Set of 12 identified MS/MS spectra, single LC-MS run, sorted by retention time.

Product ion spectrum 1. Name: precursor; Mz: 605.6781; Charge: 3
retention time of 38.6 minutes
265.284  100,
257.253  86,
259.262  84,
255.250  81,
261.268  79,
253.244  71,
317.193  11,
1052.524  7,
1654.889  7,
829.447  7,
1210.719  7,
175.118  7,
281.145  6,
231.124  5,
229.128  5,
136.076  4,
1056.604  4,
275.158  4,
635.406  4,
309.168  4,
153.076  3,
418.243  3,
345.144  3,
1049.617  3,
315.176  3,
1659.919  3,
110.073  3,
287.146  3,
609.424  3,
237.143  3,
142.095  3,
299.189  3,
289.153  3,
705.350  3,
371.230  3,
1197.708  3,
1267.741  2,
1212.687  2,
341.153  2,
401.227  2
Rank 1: (tmtpro)-K(tmtpro)SQGTSAEGSVR
How sure: 0.90
Fragment matches: y1 = 175.12 | y4 = 418.24 | y7 = 705.35 | b6 = 1197.71

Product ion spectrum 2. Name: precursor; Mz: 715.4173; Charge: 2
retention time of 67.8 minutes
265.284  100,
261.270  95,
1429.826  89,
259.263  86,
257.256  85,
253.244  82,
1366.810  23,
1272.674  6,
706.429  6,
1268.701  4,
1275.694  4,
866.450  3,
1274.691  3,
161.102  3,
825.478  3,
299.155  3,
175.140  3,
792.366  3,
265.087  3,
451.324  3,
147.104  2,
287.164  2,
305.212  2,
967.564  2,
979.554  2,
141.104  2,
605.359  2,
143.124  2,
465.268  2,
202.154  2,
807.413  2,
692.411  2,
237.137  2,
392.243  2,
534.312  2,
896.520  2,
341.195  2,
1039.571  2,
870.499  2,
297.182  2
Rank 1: (tmtpro)-SAAATC(cam)LK(tmtpro)
How sure: 0.90
Fragment matches: tag ion = 305.21 | b1 = 392.24 | y1 = 451.32 | b3 = 534.31 | b4 = 605.36 | y3-H2O = 706.43 | y4 = 825.48 | b6 = 866.45 | y5 = 896.52 | y6 = 967.56 | parent = 1429.83

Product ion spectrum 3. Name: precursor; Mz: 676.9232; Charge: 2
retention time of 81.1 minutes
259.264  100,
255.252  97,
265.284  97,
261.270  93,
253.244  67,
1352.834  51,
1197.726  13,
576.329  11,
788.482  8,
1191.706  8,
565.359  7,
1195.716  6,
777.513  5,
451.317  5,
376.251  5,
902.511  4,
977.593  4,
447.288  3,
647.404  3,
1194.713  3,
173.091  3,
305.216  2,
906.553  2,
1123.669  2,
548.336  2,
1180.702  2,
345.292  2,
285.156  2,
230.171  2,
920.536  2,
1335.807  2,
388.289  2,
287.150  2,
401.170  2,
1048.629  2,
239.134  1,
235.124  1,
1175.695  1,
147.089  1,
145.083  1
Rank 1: (tmtpro)-AAEVLNK(tmtpro)
How sure: 0.90
Fragment matches: tag ion = 305.22 | b1 = 376.25 | b2 = 447.29 | y1 = 451.32 | a3 = 548.34 | y2 = 565.36 | b3 = 576.33 | y4 = 777.51 | b5 = 788.48 | y5 = 906.55 | y6 = 977.59 | parent = 1352.83

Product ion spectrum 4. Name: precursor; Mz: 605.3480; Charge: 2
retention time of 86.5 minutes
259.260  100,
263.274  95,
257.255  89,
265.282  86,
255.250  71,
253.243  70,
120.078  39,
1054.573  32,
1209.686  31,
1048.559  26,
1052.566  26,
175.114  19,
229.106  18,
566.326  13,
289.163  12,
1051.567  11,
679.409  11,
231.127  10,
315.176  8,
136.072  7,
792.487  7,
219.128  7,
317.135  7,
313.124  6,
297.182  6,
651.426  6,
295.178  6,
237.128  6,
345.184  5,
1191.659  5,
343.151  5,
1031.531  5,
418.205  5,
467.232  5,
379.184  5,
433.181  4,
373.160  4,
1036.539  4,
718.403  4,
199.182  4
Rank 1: (tmtpro)-NFLIENR
How sure: 0.90
Fragment matches: y2 = 289.16 | y3 = 418.21 | b2 = 566.33 | b3 = 679.41 | b4 = 792.49 | parent = 1209.69

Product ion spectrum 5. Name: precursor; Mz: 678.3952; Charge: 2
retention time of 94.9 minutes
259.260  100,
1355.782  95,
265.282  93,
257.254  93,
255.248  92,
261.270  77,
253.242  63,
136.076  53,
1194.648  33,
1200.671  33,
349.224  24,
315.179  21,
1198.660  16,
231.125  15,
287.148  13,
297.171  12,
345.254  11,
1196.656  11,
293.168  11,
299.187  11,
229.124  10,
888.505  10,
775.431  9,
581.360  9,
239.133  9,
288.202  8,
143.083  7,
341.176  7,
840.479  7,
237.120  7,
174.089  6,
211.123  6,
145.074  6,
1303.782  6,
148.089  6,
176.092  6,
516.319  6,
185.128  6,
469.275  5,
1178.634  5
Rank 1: (tmtpro)-YIASTVELR
How sure: 0.90
Fragment matches: imm. Y = 136.08 | y2 = 288.20 | y4 = 516.32 | b2 = 581.36 | y7 = 775.43 | b5 = 840.48 | y8 = 888.51 | parent = 1355.78

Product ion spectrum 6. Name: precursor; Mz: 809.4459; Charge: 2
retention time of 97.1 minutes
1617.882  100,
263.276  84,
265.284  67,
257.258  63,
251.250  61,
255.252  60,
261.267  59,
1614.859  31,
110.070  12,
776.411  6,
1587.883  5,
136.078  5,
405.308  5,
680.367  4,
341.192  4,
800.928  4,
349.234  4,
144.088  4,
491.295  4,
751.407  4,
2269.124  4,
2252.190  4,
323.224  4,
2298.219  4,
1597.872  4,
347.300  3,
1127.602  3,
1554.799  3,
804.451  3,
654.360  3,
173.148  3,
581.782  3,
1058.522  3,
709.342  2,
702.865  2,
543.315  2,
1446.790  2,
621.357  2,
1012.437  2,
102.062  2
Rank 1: (tmtpro)-WYNGIDNK(tmtpro)
How sure: 0.90
Fragment matches: imm. Y = 136.08 | b1 = 491.30 | b2 = 654.36 | parent-NH3++ = 800.93 | y7 = 1127.60 | parent = 1617.88

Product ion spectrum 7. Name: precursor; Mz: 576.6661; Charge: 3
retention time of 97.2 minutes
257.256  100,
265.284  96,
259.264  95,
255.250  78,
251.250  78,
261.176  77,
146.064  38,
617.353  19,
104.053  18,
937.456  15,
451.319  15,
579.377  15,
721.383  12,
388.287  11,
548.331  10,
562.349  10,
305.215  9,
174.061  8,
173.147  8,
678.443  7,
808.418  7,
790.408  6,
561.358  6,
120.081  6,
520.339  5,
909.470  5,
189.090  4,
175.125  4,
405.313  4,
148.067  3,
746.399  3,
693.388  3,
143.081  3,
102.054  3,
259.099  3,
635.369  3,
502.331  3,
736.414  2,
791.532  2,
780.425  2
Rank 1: (ac)-MDK(tmtpro)SELVQK(tmtpro)
How sure: 0.99
Fragment matches: imm. E = 102.05 | imm. M = 104.05 | a1 = 146.06 | b1 = 174.06 | tag ion = 305.22 | y1 = 451.32 | y2-NH3 = 562.35 | y2 = 579.38 | y3 = 678.44 | a3 = 693.39 | b3 = 721.38 | a4 = 780.43 | b4-H2O = 790.41 | y4 = 791.53 | b4 = 808.42 | a5 = 909.47 | b5 = 937.46

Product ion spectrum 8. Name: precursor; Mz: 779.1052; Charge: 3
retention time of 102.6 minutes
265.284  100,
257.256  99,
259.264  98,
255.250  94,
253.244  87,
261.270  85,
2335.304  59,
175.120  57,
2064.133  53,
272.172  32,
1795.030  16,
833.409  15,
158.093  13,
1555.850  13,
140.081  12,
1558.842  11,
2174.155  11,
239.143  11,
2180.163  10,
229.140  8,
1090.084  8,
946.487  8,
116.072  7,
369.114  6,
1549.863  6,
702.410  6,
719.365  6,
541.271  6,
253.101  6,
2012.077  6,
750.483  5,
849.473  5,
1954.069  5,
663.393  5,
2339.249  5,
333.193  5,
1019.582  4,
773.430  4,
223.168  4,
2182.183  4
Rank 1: (tmtpro)-QGNDNLVFGIK(tmtpro)PGDPR
How sure: 0.90
Fragment matches: y1-NH3 = 158.09 | y1 = 175.12 | y2 = 272.17 | y5 = 541.27 | internal K(tmtpro)PGD = 702.41 | b4 = 719.37 | internal FGIK(tmtpro) = 750.48 | parent-NH3+++ = 773.43 | b5 = 833.41 | b6 = 946.49 | b11 = 1795.03 | b14 = 2064.13 | parent = 2335.30

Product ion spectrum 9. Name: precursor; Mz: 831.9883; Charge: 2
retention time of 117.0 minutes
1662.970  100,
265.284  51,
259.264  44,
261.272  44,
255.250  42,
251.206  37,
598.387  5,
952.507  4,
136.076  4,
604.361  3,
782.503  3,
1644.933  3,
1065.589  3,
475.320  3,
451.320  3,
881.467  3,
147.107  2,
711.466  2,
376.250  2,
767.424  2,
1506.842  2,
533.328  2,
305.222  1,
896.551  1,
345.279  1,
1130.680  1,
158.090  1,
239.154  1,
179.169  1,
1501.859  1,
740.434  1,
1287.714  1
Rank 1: (tmtpro)-AVEYNALFK(tmtpro)
How sure: 0.90
Fragment matches: imm. Y = 136.08 | b1 = 376.25 | y1 = 451.32 | b2 = 475.32 | y2 = 598.39 | b3 = 604.36 | y3 = 711.47 | b4 = 767.42 | y4 = 782.50 | b5 = 881.47 | y5 = 896.55 | b6 = 952.51 | b7 = 1065.59 | y8 = 1287.71 | parent = 1662.97

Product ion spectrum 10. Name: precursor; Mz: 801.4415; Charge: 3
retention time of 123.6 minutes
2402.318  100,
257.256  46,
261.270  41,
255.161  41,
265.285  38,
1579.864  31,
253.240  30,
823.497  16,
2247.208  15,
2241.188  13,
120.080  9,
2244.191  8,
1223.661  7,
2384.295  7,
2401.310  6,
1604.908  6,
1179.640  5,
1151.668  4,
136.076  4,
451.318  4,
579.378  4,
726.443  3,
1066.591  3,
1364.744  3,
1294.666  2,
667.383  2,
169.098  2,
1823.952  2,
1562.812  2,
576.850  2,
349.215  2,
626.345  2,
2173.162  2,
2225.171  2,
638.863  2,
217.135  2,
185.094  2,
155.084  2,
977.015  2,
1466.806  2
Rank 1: (tmtpro)-IDRTEFIPSTDPFQK(tmtpro)
How sure: 0.90
Fragment matches: imm. F = 120.08 | y1 = 451.32 | y2 = 579.38 | b8++ = 638.86 | y3 = 726.44 | y4 = 823.50 | b6 = 1066.59 | y8 = 1223.66 | y10-NH3 = 1466.81 | b11-NH3 = 1562.81 | b13 = 1823.95 | parent = 2402.32

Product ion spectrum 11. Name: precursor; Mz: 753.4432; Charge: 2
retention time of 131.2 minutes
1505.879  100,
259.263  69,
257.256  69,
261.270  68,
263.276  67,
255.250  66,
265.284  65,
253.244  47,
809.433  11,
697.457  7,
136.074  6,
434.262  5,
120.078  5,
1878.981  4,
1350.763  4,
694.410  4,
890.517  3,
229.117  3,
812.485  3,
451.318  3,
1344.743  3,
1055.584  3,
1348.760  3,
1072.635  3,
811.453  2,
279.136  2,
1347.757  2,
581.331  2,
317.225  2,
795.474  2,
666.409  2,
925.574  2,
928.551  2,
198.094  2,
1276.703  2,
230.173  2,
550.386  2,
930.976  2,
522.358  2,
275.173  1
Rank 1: (tmtpro)-EFIDFVK(tmtpro)
How sure: 0.90
Fragment matches: imm. F = 120.08 | b1 = 434.26 | y1 = 451.32 | y2 = 550.39 | b2 = 581.33 | a3 = 666.41 | b3 = 694.41 | y3 = 697.46 | b4 = 809.43 | y4 = 812.49 | y5 = 925.57 | b6 = 1055.58 | y6 = 1072.64 | parent = 1505.88

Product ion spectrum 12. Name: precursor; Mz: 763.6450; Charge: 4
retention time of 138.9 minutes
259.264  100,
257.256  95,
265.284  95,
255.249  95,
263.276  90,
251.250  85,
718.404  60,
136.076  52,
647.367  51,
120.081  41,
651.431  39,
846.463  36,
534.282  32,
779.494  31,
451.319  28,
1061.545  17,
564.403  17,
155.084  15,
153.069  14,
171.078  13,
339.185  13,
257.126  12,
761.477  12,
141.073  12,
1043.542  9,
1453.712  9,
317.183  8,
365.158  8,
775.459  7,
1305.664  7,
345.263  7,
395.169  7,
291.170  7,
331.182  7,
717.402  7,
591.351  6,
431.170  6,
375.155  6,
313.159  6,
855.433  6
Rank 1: (tmtpro)-DNLAQQSFNMEQANYTIQSLK(tmtpro)
How sure: 0.99
Fragment matches: imm. F = 120.08 | imm. Y = 136.08 | y1 = 451.32 | b2 = 534.28 | y2 = 564.40 | b3 = 647.37 | y3 = 651.43 | b4 = 718.40 | y4-H2O = 761.48 | y4 = 779.49 | b5 = 846.46 | b7-H2O = 1043.54 | b7 = 1061.55 | b10 = 1453.71

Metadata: Source organism: Cricetulus griseus. Conditions of this sample: run type: fraction series; strain: CHO-K1 GS; material: cells; extract: tryptic peptides, high pH reversed-phase fraction; fraction: fraction 3. Digestion enzyme: trypsin. Tandem mass spectra were obtained on timsTOF Pro.